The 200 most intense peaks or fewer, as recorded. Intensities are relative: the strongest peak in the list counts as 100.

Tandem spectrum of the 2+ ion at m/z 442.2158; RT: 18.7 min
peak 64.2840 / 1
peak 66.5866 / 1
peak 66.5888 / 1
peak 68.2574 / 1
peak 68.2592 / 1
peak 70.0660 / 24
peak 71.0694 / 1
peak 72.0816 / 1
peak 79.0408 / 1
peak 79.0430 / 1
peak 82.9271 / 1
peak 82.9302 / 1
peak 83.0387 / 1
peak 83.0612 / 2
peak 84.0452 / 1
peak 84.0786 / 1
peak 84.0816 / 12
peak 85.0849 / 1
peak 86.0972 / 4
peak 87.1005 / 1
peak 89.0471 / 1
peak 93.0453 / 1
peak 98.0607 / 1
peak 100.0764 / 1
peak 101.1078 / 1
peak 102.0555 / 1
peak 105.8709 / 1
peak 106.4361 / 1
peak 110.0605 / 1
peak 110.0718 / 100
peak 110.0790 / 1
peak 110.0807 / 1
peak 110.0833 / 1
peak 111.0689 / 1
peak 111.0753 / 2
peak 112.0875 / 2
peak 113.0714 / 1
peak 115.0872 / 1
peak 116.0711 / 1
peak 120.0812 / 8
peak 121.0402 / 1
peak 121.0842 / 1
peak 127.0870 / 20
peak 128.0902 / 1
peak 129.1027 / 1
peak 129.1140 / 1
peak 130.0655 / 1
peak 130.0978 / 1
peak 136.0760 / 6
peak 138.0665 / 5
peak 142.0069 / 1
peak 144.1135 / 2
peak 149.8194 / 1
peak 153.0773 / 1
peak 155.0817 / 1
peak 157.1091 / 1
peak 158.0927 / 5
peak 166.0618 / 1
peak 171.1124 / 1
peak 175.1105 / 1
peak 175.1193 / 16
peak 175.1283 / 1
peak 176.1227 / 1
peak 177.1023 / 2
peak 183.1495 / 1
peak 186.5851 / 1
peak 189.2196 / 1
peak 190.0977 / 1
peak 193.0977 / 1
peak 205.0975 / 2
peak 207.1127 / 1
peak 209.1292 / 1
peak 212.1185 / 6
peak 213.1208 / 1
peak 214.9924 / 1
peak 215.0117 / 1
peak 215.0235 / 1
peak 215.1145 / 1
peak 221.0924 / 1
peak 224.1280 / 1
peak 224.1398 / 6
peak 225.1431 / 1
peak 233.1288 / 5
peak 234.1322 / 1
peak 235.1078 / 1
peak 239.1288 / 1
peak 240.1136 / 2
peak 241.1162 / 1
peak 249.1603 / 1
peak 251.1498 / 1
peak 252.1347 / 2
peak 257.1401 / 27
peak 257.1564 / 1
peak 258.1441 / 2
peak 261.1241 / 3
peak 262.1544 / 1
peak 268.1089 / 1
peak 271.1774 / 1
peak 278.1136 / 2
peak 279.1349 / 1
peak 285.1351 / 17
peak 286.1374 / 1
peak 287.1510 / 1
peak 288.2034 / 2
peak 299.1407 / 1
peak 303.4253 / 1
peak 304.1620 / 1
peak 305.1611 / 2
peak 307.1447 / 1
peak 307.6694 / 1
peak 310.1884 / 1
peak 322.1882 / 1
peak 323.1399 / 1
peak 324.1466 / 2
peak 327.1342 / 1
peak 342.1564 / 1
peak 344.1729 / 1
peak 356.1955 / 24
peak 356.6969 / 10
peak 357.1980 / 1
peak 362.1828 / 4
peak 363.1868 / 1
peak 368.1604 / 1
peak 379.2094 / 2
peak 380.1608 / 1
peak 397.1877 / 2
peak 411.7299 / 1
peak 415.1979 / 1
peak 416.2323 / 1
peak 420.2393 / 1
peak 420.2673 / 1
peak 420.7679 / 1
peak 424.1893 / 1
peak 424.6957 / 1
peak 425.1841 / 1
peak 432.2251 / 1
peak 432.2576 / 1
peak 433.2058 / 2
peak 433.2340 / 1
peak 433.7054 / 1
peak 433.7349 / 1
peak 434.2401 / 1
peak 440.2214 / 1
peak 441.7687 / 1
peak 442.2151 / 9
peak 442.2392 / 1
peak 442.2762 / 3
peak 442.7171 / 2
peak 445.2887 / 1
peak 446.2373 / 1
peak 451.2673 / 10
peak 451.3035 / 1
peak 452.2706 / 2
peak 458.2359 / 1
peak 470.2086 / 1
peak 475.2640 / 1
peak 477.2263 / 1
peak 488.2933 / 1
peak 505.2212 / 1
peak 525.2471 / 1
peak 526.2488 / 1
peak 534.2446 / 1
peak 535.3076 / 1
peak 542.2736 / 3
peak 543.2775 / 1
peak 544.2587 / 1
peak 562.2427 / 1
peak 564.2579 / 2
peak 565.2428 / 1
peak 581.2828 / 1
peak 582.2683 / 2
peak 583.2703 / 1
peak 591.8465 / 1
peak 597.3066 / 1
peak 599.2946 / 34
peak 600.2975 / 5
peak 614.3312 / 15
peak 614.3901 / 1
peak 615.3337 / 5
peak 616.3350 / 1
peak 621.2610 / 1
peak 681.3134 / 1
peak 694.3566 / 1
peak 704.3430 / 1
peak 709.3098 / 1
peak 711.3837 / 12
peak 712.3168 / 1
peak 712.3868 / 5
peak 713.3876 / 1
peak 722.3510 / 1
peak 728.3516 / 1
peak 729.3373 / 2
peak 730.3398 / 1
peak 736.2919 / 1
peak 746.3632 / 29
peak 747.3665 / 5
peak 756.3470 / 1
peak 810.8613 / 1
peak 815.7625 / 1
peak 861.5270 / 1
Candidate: HFGYGFR (prob. 99%)
PTMs: none; Mass error: +3.8 ppm; Matched intensity: 55%; Source protein: Sulfatase-modifying factor enzyme-like domain-containing protein (NITINOP_0602, A0A0S4KQG7); Protein positions: 405-411
What each peak is: 110.0718 imm(H) | 112.0875 imm(R-NH3) | 120.0812 imm(F) | 121.0842 imm(F) M+1 | 129.1140 imm(R) | 136.0760 imm(Y) | 157.1091 y1-H2O | 158.0927 y1-NH3 | 175.1193 y1 | 176.1227 y1 M+1 | 177.1023 internal FG-CO | 193.0977 internal GY-CO | 205.0975 internal FG | 221.0924 internal GY | 257.1401 a2 | 258.1441 a2 M+1 | 278.1136 internal GYG | 285.1351 b2 | 286.1374 b2 M+1 | 305.1611 y2-NH3 | 322.1882 y2 | 324.1466 b3-H2O | 342.1564 b3 | 362.1828 y3-NH3 | 363.1868 y3-NH3 M+1 | 368.1604 internal FGY | 379.2094 y3 | 425.1841 internal FGYG | 433.2058 parent-H2O 2+ | 433.7054 parent-H2O 2+ M+1 | 442.2151 parent 2+ | 442.7171 parent 2+ M+1 | 477.2263 a4 | 505.2212 b4 | 525.2471 y4-NH3 | 526.2488 y4-NH3 M+1 | 534.2446 a5 | 542.2736 y4 | 543.2775 y4 M+1 | 562.2427 b5 | 582.2683 y5-NH3 | 583.2703 y5-NH3 M+1 | 599.2946 y5 | 600.2975 y5 M+1 | 681.3134 a6 | 709.3098 b6 | 729.3373 y6-NH3 | 730.3398 y6-NH3 M+1 | 746.3632 y6 | 747.3665 y6 M+1

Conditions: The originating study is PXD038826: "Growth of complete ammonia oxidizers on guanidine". Sample from Candidatus Nitrospira inopinata. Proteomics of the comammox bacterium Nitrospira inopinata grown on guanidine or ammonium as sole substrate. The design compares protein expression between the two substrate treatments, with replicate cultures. Cleavage enzyme: trypsin. Precursors were fragmented using HCD; instrument: Q Exactive HF.